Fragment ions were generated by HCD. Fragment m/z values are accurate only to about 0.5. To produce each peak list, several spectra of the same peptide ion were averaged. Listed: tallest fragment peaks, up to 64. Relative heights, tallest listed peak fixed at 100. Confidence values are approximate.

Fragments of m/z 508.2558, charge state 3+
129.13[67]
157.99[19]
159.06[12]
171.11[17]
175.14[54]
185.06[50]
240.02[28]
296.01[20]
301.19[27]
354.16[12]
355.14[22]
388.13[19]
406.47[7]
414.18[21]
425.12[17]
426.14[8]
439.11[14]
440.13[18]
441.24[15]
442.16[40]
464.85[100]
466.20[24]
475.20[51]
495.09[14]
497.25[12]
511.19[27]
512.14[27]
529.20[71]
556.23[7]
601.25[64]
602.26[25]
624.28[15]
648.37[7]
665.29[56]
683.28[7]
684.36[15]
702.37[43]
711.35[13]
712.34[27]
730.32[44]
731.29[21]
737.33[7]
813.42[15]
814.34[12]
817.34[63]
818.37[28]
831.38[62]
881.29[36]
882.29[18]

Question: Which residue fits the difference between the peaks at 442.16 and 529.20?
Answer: The gap equals 87.04 and corresponds to serine (S), which has a residue mass of 87.03.

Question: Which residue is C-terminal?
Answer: Arginine [R].

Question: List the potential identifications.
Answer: KQNASISEM(+15.99)ETIR
Probability correct: 99%
Not ruled out: none in contention

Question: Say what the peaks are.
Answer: b5 529.20; b2^2 129.13; y5 665.29; y1 175.14; b4 442.16; y7 881.29; b2-NH3 240.02; b5-NH3 512.14; b7-NH3 712.34; b5-H2O 511.19; a4 414.18; y1-NH3 157.99; y7 isotope 882.29; b4-NH3 425.12; b6-H2O 624.28; b7-H2O 711.35; b3-NH3 354.16; y5-NH3 648.37

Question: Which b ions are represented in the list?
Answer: b2, b4 and b5.

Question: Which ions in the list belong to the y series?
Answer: y1, y5 and y7.

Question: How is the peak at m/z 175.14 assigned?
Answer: m/z 175.14 is identified as y1, representing the last residue (R), charge 1+.